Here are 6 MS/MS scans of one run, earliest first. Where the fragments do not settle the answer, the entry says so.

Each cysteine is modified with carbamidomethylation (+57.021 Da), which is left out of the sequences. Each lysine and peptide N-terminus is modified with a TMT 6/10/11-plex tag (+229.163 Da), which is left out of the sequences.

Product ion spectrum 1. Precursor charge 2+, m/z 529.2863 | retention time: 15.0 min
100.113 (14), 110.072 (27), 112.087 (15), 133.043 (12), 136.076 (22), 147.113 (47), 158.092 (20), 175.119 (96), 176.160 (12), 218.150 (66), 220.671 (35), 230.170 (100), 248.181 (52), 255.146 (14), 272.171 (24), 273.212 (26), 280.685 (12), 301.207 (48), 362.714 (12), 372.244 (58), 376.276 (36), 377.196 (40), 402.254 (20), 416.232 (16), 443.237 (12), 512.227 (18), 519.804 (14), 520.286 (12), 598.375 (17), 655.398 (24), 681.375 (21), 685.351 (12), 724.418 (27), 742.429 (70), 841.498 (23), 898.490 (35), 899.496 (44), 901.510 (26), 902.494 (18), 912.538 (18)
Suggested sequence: AAPPN[+0.9840]AMR
Confidence: 0.98
Assigned peaks: 175.119 is y1, 377.196 is y3, 301.207 is b1, 372.244 is b2, 681.375 is b5, 158.092 is y1-17, 273.212 is a1, 520.286 is precursor-18^2, 112.087 is imm R-17, 230.170 is intact tag

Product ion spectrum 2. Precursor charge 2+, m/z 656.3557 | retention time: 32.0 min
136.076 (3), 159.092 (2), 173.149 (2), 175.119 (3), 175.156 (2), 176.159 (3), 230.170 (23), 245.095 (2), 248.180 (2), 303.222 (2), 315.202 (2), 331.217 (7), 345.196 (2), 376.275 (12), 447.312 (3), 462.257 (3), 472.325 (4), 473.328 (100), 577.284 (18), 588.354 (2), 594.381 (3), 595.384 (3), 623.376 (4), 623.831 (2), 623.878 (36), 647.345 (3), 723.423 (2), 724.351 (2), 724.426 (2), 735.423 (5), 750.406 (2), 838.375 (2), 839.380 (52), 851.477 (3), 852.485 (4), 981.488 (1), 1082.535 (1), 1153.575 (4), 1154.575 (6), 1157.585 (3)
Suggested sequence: TMDFDPK
Confidence: 0.99
Assigned peaks: 376.275 is y1, 473.328 is y2, 588.354 is y3, 735.423 is y4, 981.488 is y6, 331.217 is b1, 462.257 is b2, 577.284 is b3, 724.351 is b4, 839.380 is b5, 303.222 is a1, 647.345 is precursor-18^2, 230.170 is intact tag

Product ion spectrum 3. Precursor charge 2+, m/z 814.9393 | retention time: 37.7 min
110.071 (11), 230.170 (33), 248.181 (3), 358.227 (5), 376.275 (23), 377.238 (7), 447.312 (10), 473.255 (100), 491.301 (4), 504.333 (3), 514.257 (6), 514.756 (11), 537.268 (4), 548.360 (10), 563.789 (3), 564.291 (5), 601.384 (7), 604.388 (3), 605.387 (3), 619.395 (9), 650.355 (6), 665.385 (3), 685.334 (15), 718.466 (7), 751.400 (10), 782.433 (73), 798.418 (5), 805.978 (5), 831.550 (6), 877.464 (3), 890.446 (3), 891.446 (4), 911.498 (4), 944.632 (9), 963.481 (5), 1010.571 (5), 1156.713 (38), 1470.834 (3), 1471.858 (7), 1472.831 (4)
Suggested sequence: FCLTPDAM[+15.9949]AK selected as M+1
Confidence: 0.99
Assigned peaks: 376.275 is y1, 447.312 is y2, 665.385 is y4, 877.464 is y6, 377.238 is b1, 537.268 is b2, 650.355 is b3, 751.400 is b4, 963.481 is b6, 601.384 is y4-64, 782.433 is precursor-64^2, 230.170 is intact tag

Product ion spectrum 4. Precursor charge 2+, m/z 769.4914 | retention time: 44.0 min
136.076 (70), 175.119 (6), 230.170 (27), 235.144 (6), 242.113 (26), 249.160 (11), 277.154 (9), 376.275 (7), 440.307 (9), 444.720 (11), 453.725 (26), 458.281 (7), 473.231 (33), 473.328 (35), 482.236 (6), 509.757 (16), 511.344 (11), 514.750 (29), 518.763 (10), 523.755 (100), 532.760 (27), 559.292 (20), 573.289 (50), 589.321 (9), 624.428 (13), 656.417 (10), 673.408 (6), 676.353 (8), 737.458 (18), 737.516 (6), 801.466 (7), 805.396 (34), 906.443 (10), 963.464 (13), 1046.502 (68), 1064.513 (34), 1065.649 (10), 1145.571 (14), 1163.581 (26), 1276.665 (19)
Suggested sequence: PIALIQAEPK
Confidence: 0.90
Assigned peaks: 376.275 is y1, 473.328 is y2, 673.408 is y4, 801.466 is y5, 440.307 is b2, 511.344 is b3, 624.428 is b4, 737.516 is b5, 1065.649 is b8, 230.170 is intact tag

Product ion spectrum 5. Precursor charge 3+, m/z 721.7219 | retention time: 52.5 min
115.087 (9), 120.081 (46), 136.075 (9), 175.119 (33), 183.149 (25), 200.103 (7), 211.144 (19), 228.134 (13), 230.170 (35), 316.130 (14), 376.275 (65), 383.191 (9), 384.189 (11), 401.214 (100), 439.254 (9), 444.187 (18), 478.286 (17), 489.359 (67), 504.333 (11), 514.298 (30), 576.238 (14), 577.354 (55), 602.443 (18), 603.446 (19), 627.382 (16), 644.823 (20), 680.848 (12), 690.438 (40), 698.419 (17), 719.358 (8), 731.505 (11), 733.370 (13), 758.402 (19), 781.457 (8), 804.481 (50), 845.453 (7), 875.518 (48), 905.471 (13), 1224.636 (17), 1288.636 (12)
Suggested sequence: TFVLNAPW[+31.9898]QM[+15.9949]ALLPER
Confidence: 0.85
Assigned peaks: 175.119 is y1, 401.214 is y3, 514.298 is y4, 627.382 is y5, 698.419 is y6, 845.453 is y7, 1288.636 is y10, 644.823 is y10^2, 478.286 is b2, 577.354 is b3, 690.438 is b4, 804.481 is b5, 875.518 is b6, 384.189 is y3-17, 781.457 is y7-64, 1224.636 is y10-64, 183.149 is internal LP-28, 211.144 is internal LP, 228.134 is internal LN, 316.130 is internal PW[+31.9898], 444.187 is internal PW[+31.9898]Q, 120.081 is imm F, 230.170 is intact tag

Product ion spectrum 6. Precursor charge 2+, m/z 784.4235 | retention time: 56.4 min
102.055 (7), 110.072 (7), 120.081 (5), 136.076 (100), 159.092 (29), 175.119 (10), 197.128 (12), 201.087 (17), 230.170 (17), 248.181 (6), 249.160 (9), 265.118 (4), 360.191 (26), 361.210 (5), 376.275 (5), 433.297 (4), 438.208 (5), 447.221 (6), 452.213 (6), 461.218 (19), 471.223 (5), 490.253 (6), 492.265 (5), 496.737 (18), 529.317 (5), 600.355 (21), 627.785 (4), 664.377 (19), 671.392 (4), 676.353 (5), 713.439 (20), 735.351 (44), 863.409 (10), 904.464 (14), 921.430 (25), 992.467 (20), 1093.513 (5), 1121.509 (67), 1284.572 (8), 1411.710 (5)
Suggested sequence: MESVLDQLFTR
Confidence: 0.80
Assigned peaks: 175.119 is y1, 664.377 is y5, 361.210 is b1, 490.253 is b2, 676.353 is b4, 904.464 is b6, 102.055 is imm E, 120.081 is imm F, 230.170 is intact tag

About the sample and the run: The biological material was derived from Oceanidesulfovibrio marinus. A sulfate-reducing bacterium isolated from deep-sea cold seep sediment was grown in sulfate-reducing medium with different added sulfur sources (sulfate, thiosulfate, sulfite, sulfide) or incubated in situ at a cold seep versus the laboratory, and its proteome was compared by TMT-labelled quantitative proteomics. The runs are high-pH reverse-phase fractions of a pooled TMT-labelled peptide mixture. Sample details: run type: fraction series; strain: CS1; material: cells. The peptides result from digestion with trypsin. Instrument: Q Exactive Plus, HCD.